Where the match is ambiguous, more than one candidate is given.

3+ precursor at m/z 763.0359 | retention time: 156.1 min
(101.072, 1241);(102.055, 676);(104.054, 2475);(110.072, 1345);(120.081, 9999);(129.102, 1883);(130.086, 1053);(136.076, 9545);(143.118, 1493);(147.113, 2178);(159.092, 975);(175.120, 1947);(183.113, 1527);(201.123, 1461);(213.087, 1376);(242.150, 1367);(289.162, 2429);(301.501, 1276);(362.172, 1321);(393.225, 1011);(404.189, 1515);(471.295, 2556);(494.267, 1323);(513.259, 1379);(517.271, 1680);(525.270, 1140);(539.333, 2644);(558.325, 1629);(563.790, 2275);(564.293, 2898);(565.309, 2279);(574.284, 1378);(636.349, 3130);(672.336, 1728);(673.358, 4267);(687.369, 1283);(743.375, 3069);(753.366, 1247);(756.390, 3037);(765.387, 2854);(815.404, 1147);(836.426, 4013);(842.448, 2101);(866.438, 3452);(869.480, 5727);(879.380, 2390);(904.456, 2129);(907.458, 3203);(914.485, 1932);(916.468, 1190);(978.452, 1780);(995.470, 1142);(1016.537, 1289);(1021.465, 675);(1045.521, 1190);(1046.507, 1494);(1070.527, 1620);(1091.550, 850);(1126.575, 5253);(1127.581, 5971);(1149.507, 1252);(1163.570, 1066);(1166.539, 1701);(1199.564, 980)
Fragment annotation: 120.081 [immonium F]; 136.076 [immonium Y]; 673.358 [y7]; 836.426 [y8]; 907.458 [y9]; 743.375 [b7]; 289.162 [y3]; 842.448 [b8]; 175.120 [y1]; 672.336 [b6]; 517.271 [y5]; 1070.527 [y10]; 404.189 [y4]; 143.118 [a1]; 525.270 [b5]; 1199.564 [b13-H2O]; 102.055 [immonium E]
Candidates:
1) [Carbamidomethyl]-IPGEAFAVGSGSSYAYGVLDGGR [0.50]
2) IPGE[Carbamidomethyl]AFAVGSGSSYAYGVLDGGR [0.20]
3) anything else [0.30]
Localization is not certain.
Precursor neutral mass: 2286.086 Da

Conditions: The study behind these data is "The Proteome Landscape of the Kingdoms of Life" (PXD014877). Experimental condition: organism: Gallus gallus; fraction: high-pH fraction 7. Digestion: trypsin. The measurements used Q Exactive as the mass spectrometer and HCD for fragmentation.